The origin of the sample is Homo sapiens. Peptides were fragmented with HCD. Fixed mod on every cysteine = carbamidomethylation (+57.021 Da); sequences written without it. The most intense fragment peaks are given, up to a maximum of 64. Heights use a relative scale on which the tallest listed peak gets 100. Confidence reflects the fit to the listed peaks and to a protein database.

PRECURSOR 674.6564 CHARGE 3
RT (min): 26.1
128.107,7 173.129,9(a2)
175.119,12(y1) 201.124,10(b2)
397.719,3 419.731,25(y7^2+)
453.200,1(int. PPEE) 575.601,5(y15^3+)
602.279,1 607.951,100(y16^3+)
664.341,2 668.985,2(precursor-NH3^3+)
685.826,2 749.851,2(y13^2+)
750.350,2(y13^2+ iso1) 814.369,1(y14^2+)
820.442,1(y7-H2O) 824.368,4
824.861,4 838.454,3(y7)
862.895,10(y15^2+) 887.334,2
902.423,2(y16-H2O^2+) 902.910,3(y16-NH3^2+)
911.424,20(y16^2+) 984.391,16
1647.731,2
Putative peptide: VTPPEESQNSDTPPRPDR
Chance of being right: 0.90
Mods: none; Chemical formula: C83H132N26O33; Precursor mass error: +1.2 ppm; Intensity explained: 83%; Backbone bonds with an ion: 6 of 17; Observed mass: 2020.947 Da; Order not fixed by the main ion series: V1-T2, E6-D11, T12-D17